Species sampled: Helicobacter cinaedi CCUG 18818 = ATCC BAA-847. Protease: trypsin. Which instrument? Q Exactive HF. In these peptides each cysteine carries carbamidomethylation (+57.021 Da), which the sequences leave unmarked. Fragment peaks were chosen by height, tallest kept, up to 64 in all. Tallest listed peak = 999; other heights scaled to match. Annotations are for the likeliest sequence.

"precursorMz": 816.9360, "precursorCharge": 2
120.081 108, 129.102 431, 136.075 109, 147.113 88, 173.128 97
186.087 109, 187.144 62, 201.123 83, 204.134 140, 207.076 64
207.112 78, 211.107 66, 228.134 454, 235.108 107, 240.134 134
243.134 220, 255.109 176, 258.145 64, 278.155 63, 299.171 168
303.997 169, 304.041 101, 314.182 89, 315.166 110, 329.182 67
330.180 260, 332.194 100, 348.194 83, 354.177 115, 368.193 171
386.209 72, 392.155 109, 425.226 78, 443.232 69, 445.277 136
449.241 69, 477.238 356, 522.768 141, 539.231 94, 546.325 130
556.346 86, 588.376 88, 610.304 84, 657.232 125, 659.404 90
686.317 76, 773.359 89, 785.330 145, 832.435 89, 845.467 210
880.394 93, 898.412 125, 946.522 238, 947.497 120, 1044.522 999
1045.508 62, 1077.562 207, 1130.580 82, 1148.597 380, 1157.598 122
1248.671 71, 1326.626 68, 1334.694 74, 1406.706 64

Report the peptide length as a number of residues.
16 residues long.

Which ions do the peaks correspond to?
ion	m/z
y1-H2O	129.102
y1	147.113
y2	204.134
b2-NH3	211.107
b2	228.134
internal ASV-H2O	240.134
internal ASV	258.145
b3	299.171
y3-H2O	314.182
y3-NH3	315.166
internal ASVA	329.182
y3	332.194
b4-H2O	368.193
b4	386.209
y4	445.277
y5	546.325
y6	659.404
y8	845.467
y9	946.522
y10	1077.562
y11-H2O	1130.580
y11	1148.597
y13	1334.694

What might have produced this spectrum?
INASVAMTGELTLQGK
Match confidence: confident, 99%
Another precursor seems to contribute: FSIEIPDEDAEKIK/2 at m/z 817.42, with b2 235.108, b3 348.194, b4 477.238, y5 588.376, y7 832.435, y9 1044.522, y10 1157.598